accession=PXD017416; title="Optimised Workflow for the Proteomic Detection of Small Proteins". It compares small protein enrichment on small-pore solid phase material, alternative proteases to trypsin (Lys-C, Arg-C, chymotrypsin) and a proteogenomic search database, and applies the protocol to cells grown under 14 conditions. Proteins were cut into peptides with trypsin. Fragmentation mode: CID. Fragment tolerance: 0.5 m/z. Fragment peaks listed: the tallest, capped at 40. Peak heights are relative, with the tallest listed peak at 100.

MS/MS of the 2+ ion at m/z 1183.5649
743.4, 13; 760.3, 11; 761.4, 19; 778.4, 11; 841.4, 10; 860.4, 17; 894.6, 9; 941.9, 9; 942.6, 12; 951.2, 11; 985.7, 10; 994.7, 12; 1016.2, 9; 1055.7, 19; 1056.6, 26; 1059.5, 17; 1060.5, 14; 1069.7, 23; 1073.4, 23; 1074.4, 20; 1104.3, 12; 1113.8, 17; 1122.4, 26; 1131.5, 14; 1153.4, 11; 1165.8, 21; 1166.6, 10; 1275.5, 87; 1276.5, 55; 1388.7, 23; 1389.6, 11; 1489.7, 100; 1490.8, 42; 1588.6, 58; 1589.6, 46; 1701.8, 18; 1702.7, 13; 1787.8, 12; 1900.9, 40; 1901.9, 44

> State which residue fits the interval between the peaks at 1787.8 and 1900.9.
The difference is 113.1, which corresponds to leucine or isoleucine (L/I), residue mass 113.1.

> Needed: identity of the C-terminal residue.
Residue: serine (S).

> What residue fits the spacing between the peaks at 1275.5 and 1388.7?
Taking the difference yields 113.2, in agreement with leucine or isoleucine (L/I), residue mass 113.1.

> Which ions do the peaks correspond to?
1489.7  y14
1275.5  y12
1588.6  y15
1276.5  y12 isotope
1589.6  y15 isotope
1901.9  b18 isotope
1490.8  y14 isotope
1900.9  b18
1388.7  y13
761.4  b7-NH3
1701.8  y16
1059.5  y10
860.4  b8-NH3
1060.5  y10 isotope
1702.7  y16 isotope
1787.8  b17
1389.6  y13 isotope
760.3  b7-H2O
778.4  b7
1016.2  y19++
894.6  b17++

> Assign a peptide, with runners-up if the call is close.
STFNNTIVTITDTHGNAISWSS - confident, 99%